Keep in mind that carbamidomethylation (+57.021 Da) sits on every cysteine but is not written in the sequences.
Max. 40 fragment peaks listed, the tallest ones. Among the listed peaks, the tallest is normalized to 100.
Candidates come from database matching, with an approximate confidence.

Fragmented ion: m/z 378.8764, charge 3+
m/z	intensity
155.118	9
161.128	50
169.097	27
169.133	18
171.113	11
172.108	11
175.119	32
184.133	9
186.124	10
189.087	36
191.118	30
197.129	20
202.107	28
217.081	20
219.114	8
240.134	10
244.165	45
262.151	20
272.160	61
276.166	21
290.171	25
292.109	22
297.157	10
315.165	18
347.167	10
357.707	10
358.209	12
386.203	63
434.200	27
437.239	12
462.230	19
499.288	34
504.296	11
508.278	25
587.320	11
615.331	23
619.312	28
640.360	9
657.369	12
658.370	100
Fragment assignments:
y1 161.128
y2 290.171
y3 437.239
y4 508.278
b2 186.124
b3 315.165
b4 386.203
b5 499.288
y2-H2O 272.160
y5-NH3 619.312
b2-NH3 169.097
b3-H2O 297.157
a4 358.209
Putative peptide: KGEALQAFEK[Methyl] (65%); or KGEALQAFE[Methyl]K (25%)
The peaks do not settle the modification site.
Protein match: Microtubule-associated protein 9 (Map9, Q3TRR0)
Position in protein: 508-517

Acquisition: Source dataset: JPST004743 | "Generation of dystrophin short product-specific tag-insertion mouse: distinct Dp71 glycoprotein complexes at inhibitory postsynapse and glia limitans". Species sampled: Mus musculus. Digest: trypsin. Which instrument and fragmentation? Q Exactive and HCD.